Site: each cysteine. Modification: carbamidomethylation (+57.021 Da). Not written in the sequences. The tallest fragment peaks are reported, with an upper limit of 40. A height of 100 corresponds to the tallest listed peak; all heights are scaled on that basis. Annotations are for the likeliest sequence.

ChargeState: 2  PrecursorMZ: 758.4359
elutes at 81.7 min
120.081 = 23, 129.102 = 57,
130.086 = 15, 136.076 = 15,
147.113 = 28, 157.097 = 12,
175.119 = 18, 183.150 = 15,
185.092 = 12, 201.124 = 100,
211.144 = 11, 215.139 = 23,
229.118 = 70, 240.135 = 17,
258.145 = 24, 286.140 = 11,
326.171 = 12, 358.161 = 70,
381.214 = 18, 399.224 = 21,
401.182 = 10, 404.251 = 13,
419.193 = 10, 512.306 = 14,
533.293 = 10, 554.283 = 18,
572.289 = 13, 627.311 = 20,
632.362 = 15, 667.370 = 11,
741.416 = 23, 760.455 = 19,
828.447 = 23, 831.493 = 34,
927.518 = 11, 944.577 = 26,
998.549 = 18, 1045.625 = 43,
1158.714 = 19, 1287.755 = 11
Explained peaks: y1 +K = 147.113, y3 +KE = 404.251, y4 +E = 533.293, y5 +V = 632.362, y6 +K = 760.455, y7 +A = 831.493, y8 +L = 944.577, y9 +T = 1045.625, y10 +L = 1158.714, y11 +E = 1287.755, b2 +DL = 229.118, b3 +E = 358.161, b5 +LT = 572.289, y1-H2O = 129.102, y1-NH3 = 130.086, y2-H2O = 258.145, b5-H2O = 554.283, b6-H2O = 667.370, a2 = 201.124, LT internal = 215.139
Likeliest peptide: DLELTLAKVEKEK
Chance of being right: 0.99
Elemental formula: C67H118N16O23
Theoretical neutral mass: 1514.8556 Da
Observed mass: 1514.857 Da

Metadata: Organism(s): Homo sapiens. Sample conditions: clinical group: histologically normal; time: fetal; material: heart; extract: basic reversed-phase peptide fractionation; method: basic reversed-phase fractionation, LTQ Orbitrap Elite; fraction: 21. Precursor fragmentation: HCD.